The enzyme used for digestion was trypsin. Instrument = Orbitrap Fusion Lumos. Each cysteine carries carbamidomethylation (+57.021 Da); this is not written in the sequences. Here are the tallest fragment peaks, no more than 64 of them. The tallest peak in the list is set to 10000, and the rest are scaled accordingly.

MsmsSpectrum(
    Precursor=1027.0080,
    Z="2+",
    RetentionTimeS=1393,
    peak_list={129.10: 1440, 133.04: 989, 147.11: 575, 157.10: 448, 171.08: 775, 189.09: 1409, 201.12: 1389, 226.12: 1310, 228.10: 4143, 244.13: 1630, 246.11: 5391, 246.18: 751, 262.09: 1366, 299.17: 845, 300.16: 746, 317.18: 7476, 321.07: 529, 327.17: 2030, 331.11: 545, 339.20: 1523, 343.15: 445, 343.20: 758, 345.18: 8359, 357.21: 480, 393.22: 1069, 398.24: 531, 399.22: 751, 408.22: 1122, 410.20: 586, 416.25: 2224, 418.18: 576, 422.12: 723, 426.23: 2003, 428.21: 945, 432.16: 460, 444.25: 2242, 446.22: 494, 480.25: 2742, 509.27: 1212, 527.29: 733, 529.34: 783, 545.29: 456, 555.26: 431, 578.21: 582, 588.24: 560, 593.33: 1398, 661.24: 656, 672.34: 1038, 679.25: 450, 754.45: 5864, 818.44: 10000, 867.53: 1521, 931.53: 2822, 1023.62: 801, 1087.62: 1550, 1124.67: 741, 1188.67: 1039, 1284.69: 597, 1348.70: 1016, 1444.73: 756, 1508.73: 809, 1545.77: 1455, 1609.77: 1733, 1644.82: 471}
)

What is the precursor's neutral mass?
Subtract 1.00728 from the m/z and multiply the result by 2: 2052.001 Da.

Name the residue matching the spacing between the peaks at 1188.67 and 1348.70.
Here the gap is 160.03, a match for cysteine (C) with carbamidomethylation with its residue mass of 160.03.

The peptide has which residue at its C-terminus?
That is lysine (K).

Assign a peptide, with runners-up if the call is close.
TSGVVTCCTGVLPQLSM(ox)VK, probability 99%

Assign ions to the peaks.
y1-H2O (129.10), Imm-C(cam) (133.04), y1 (147.11), GV internal (157.10), b2-H2O (171.08), b2 (189.09), VT internal (201.12), PQ internal (226.12), b3-H2O (228.10), SGV internal (244.13), b3 (246.11), y2 (246.18), TC internal (262.09), a4 (317.18), CC internal (321.07), b4-H2O (327.17), LPQ internal (339.20), SGVV internal (343.20), b4 (345.18), GVVT internal (357.21), y3 (393.22), a5 (416.25), CTGV internal (418.18), TCC internal (422.12), b5-H2O (426.23), b5 (444.25), y4 (480.25), b6-H2O (527.29), y5-CH4SO (529.34), b6 (545.29), y5 (593.33), PQLSM(ox)V internal (672.34), y7-CH4SO (754.45), y7 (818.44), y8-CH4SO (867.53), y8 (931.53), y10-CH4SO (1023.62), y10 (1087.62), y11-CH4SO (1124.67), y11 (1188.67), y12-CH4SO (1284.69), y12 (1348.70), y13-CH4SO (1444.73), y13 (1508.73), y14-CH4SO (1545.77), y14 (1609.77)

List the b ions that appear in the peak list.
b2, b3, b4, b5 and b6.

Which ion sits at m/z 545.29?
The ion observed at m/z 545.29 is b6. It represents the first 6 residues (TSGVVT), charge 1+.

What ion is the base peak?
The peak at m/z 818.44 belongs to y7, i.e. the last 7 residues (PQLSMVK), charge 1+.